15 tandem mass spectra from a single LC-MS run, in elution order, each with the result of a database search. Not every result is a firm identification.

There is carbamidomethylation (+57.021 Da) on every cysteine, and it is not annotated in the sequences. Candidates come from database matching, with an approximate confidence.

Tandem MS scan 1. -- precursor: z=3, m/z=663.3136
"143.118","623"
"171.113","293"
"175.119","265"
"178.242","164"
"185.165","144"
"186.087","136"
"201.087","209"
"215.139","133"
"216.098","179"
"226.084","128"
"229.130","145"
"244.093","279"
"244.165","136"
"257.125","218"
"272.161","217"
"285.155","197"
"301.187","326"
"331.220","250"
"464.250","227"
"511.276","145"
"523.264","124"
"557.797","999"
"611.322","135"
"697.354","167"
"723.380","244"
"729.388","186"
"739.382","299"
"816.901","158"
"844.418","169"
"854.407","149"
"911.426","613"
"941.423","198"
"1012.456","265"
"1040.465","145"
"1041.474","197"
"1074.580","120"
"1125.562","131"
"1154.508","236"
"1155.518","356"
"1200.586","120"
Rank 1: AKGM(ox)PYAVNEGDGAFYGPK
Posterior probability: 99%
Interpreted peaks: int. DGA (244.093), y2 (244.165), int. AVN (285.155), y3 (301.187), y4 (464.250), y5 (611.322), y7 (739.382), y8 (854.407), y9 (911.426), y10 (1040.465), y11 (1154.508)

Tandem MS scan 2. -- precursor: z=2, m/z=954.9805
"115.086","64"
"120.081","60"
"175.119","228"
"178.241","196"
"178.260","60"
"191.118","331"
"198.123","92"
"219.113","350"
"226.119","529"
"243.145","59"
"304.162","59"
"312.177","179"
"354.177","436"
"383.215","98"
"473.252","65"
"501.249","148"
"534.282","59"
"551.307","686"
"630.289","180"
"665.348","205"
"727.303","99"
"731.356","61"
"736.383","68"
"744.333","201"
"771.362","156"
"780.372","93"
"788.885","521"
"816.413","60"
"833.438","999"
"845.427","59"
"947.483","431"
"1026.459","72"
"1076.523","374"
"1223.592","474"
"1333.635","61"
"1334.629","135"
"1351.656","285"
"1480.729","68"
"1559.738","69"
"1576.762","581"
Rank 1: AFIPQQFENPANPAAHR as its M+1 isotope
Posterior probability: 99%
Interpreted peaks: imm(F) (120.081), y1 (175.119), a2 (191.118), int. PQ-CO (198.123), b2 (219.113), int. PQ (226.119), y2 (312.177), int. PQQ (354.177), y3 (383.215), int. PQQF (501.249), y5-NH3 (534.282), y5 (551.307), int. PQQFE (630.289), y6 (665.348), y13-H2O^2 (731.356), y7 (736.383), int. PQQFEN (744.333), y14-NH3^2 (780.372), y14^2 (788.885), y8-NH3 (816.413), y8 (833.438), y15^2 (845.427), y9 (947.483), y10 (1076.523), y11 (1223.592), y12-H2O (1333.635), y12-NH3 (1334.629), y12 (1351.656), y14-NH3 (1559.738), y14 (1576.762)

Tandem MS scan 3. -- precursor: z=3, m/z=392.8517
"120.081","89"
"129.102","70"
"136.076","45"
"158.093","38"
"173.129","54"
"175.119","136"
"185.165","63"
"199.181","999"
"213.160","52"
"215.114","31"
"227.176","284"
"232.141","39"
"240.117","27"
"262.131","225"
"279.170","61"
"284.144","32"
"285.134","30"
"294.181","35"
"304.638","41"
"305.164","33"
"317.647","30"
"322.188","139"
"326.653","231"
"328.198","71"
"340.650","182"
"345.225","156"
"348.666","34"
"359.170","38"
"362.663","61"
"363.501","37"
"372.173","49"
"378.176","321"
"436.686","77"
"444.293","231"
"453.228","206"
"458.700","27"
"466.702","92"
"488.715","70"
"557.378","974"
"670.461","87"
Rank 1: TVVTGVEMFR with a calcium ion in place of two protons (+37.947 Da) (unlocalised)
Posterior probability: 40%
Interpreted peaks: imm(F) (120.081), y1-NH3 (158.093), a2 (173.129), y1 (175.119), y2-NH3 (305.164), y2 (322.188), y9^3 (359.170), y3 (453.228), y8^2 (488.715)

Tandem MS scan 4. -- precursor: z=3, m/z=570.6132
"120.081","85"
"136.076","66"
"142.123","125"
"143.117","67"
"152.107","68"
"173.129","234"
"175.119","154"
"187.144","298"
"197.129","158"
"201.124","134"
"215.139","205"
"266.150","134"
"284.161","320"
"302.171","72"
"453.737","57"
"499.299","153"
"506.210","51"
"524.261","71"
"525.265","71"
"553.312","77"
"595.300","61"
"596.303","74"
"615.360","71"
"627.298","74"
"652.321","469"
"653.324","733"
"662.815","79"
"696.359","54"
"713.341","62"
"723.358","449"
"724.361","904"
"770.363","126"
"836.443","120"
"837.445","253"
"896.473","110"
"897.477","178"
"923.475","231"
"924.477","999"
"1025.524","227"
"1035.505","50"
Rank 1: GLNTAVGDEGGFAPNLR + a sodium ion in place of a proton (+21.982 Da) (site open)
Posterior probability: 40%
Interpreted peaks: imm(F) (120.081), a2 (143.117), y1 (175.119), y4 (499.299), y5-NH3 (553.312), b7-NH3 (596.303), y12^2 (627.298), y13^2 (662.815), y14^2 (713.341), y15^2 (770.363)

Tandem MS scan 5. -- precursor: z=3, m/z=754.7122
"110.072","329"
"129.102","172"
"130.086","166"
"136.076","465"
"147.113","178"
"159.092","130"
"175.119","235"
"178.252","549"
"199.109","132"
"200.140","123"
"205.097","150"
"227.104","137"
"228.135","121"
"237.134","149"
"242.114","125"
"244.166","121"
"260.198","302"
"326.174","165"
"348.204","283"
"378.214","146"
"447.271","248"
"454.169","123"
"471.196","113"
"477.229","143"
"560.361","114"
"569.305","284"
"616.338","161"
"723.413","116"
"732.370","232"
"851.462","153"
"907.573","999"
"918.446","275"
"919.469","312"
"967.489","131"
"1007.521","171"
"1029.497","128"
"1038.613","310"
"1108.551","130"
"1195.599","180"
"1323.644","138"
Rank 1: PLHVIYGASNYQWYHGDLK as its M+1 isotope
Posterior probability: 90%
Interpreted peaks: imm(H) (110.072), y1-H2O (129.102), y1-NH3 (130.086), imm(Y) (136.076), y1 (147.113), imm(W) (159.092), y2 (260.198), b3 (348.204), b4 (447.271), b5 (560.361), y5 (569.305), b6 (723.413), y6 (732.370), y7 (918.446)

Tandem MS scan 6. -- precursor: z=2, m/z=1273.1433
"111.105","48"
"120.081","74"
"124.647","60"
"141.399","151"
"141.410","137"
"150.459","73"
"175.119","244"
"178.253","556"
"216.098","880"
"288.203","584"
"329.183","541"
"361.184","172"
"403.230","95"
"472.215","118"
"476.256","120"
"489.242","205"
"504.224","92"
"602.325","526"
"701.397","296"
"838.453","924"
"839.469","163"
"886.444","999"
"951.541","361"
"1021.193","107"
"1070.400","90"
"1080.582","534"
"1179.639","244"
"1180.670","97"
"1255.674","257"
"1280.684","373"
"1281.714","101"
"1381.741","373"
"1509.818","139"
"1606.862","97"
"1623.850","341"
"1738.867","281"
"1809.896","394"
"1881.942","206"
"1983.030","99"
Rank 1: SQIFSTAADNQTTVEIHVLQGER as its M+1 isotope
Posterior probability: 99%
Interpreted peaks: imm(F) (120.081), y1 (175.119), b2 (216.098), b3 (329.183), y3 (361.184), y4-NH3 (472.215), b4 (476.256), y4 (489.242), y5 (602.325), y6 (701.397), y7 (838.453), y8 (951.541), y9 (1080.582), y10 (1179.639), y11 (1280.684), y12 (1381.741), y13 (1509.818), y14 (1623.850), y15 (1738.867), y16 (1809.896)

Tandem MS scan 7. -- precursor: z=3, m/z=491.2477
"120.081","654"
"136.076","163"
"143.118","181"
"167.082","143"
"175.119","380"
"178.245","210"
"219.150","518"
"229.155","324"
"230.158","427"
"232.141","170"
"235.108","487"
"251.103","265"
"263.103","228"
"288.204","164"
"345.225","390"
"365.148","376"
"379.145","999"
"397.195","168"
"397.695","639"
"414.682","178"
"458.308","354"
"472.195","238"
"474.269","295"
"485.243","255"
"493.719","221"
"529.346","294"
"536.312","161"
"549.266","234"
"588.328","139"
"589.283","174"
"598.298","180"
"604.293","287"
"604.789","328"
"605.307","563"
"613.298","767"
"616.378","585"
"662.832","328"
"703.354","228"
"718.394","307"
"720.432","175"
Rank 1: FVQAGSEVSALLGR and a potassium ion in place of a proton (+37.956 Da), position not fixed by the fragments
Posterior probability: 90%
Interpreted peaks: imm(F) (120.081), y1 (175.119), a2 (219.150), y2 (232.141), y3 (345.225), y4 (458.308), y9^2 (485.243), y5 (529.346), y11^2 (549.266), y12-H2O^2 (604.293), y12-NH3^2 (604.789), y12^2 (613.298), y6 (616.378), y13^2 (662.832)

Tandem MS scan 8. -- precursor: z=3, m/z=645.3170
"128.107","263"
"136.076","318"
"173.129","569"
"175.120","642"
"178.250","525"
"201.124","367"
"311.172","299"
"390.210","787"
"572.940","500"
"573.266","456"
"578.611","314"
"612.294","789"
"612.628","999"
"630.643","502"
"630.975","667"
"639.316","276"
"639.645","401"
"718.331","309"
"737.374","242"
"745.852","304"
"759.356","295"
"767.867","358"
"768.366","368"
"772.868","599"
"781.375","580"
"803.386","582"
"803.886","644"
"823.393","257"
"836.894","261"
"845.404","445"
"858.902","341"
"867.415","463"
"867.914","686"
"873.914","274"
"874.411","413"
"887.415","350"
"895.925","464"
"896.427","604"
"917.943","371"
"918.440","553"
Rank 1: VTQAVITVPAYFTDSQR with a calcium ion in place of two protons (+37.947 Da) (unlocalised)
Posterior probability: 40%
Interpreted peaks: imm(Y) (136.076), a2 (173.129), y1 (175.120), b2 (201.124), b3-H2O (311.172), y3 (390.210), y15^3 (578.611), y16^3 (612.294), y16^3+i (612.628), p-H2O^3 (639.316), p-NH3^3 (639.645), y12^2 (718.331), y13-NH3^2 (759.356), y13^2 (767.867), y13^2+i (768.366), y14^2 (803.386), y14^2+i (803.886), y15-NH3^2 (858.902), y15^2 (867.415), y15^2+i (867.914), y16^2 (917.943), y16^2+i (918.440)

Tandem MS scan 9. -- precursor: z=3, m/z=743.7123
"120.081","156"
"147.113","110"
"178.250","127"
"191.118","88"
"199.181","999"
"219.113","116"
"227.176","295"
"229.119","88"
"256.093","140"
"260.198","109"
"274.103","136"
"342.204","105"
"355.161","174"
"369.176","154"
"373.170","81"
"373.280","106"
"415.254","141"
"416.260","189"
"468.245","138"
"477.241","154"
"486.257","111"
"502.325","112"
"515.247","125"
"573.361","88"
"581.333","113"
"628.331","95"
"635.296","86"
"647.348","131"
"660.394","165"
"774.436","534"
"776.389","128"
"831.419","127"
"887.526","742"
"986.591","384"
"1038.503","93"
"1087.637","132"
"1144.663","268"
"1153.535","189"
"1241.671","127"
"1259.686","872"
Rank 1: LFNVLGEPIDNQGPVETTER as its M+1 isotope
Posterior probability: 55%
Also possible: DGTLQGPNIAATREM(ox)ARGGGLK (15%)
More than one sequence is compatible with the scan.
Interpreted peaks for the leading candidate: imm(F) (120.081), y5 (635.296), y7 (831.419)

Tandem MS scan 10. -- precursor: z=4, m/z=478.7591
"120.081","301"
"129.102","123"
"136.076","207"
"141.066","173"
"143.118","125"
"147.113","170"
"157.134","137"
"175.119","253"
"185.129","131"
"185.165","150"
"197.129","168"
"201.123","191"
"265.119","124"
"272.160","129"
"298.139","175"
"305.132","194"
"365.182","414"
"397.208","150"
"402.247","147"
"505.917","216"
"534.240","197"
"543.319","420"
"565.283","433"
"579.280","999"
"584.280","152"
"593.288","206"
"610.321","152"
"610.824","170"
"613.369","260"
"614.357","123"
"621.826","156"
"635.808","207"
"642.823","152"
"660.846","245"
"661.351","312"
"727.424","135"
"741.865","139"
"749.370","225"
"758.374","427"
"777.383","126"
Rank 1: IAVLPGDGIGPEIVPEAVK plus a calcium ion in place of two protons (+37.947 Da), site not determined
Posterior probability: 40%
Interpreted peaks: y1-H2O (129.102), y1 (147.113), a2 (157.134), b2 (185.129), y5^2 (272.160), y5 (543.319), y15-H2O^2 (749.370), y15^2 (758.374)

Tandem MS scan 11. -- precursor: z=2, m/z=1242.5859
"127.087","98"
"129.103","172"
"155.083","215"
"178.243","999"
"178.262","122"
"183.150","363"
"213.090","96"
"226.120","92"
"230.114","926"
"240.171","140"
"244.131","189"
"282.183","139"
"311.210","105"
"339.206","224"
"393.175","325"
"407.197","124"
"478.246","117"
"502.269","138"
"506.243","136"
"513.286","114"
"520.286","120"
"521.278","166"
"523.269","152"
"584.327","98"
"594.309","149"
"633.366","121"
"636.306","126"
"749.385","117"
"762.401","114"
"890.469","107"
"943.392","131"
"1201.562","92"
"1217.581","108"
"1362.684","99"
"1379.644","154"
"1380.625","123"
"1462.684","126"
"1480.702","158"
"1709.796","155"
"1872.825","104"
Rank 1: SWGPIAYTGSDTEGAELIDKYPN
Posterior probability: 90%
Interpreted peaks: y2-NH3 (213.090), y2 (230.114), int. PIA (282.183), int. GPIA (339.206), y3 (393.175), int. DKY (407.197), y4 (521.278), b5-H2O (523.269), b6-H2O (594.309), y5 (636.306), y6 (749.385), y16 (1709.796), y17 (1872.825)

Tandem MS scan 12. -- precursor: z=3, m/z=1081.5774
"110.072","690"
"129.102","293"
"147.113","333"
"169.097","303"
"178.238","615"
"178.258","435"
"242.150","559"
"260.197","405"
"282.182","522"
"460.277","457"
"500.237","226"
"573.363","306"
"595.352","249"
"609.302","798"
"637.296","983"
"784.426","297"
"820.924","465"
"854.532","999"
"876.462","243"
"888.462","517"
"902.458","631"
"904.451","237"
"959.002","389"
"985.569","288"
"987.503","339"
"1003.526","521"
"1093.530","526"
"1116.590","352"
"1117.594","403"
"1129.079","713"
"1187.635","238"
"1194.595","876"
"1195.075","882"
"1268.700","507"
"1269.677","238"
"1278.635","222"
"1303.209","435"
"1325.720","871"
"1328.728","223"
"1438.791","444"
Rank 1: LQEEHPGLVIAGTTHGYLGPDAMPALLAEIK as its M+1 isotope
Posterior probability: 99%
Interpreted peaks: imm(H) (110.072), y1-H2O (129.102), y1 (147.113), int. PA (169.097), b2 (242.150), y2 (260.197), int. PAL (282.182), y4 (460.277), b4 (500.237), y5 (573.363), a5 (609.302), b5 (637.296), b16^2 (820.924), y8 (854.532), a8 (876.462), b17^2 (902.458), b8 (904.451), b18^2 (959.002), y9 (985.569), b19^2 (987.503), b9 (1003.526), b21^2 (1093.530), b10 (1116.590), b10+i (1117.594), b22^2 (1129.079), b11 (1187.635), b23^2 (1194.595), y12 (1268.700), b25^2 (1278.635), y26^2 (1303.209), y13 (1325.720), y14 (1438.791)

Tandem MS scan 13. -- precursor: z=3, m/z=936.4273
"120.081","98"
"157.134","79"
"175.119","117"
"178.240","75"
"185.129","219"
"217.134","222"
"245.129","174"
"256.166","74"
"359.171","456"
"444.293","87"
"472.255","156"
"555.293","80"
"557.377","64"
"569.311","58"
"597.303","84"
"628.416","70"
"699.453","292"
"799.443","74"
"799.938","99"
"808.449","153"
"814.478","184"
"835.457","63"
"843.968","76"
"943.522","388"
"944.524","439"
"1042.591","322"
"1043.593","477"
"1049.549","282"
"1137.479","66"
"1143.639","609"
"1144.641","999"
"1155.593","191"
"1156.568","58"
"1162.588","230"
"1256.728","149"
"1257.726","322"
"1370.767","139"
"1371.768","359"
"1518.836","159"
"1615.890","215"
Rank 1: unknown

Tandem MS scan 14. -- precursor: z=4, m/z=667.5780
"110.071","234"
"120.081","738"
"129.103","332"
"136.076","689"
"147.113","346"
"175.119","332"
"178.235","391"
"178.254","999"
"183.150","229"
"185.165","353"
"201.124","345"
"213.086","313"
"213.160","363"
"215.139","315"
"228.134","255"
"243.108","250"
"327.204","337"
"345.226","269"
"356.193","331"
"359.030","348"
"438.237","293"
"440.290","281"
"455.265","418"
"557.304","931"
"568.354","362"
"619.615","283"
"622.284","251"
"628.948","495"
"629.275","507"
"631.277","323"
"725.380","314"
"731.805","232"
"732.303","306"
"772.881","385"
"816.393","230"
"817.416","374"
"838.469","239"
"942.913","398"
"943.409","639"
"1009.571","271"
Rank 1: no reliable match

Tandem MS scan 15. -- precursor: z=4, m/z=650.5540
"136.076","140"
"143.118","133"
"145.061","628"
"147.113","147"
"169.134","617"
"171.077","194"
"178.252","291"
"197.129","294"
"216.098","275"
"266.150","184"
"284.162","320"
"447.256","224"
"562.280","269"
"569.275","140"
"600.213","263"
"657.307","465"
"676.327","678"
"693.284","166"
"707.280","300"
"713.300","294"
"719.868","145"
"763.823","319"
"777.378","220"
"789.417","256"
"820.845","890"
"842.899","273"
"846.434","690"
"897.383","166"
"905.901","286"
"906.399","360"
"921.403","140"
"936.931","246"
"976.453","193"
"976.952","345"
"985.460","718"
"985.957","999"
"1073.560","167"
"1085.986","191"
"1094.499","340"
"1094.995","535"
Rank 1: SGAPVSMPGMMDTILNLGLNDNSVK plus a calcium ion in place of two protons (+37.947 Da), site not determined
Posterior probability: 90%
Interpreted peaks: b2 (145.061), y1 (147.113), int. PV-CO (169.134), int. PV (197.129), b3 (216.098), int. PVS-H2O (266.150), int. PVS (284.162), y4 (447.256), y5 (562.280), int. PVSMPG (569.275), y6 (676.327), y14^2 (777.378), y7 (789.417), y15^2 (842.899), y8 (846.434), y17^2 (936.931), y18-H2O^2 (976.453), y18-NH3^2 (976.952), y18^2 (985.460), y18^2+i (985.957), y10 (1073.560), y20-NH3^2 (1085.986), y20^2 (1094.499), y20^2+i (1094.995)

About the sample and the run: The sample was obtained from Moorella thermoacetica ATCC 39073. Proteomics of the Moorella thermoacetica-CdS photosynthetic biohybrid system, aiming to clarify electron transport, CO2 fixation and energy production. Experimental condition: strain: ATCC 39073. Digest: trypsin. The mass spectrometer used was Orbitrap Fusion Lumos, with HCD as the fragmentation method.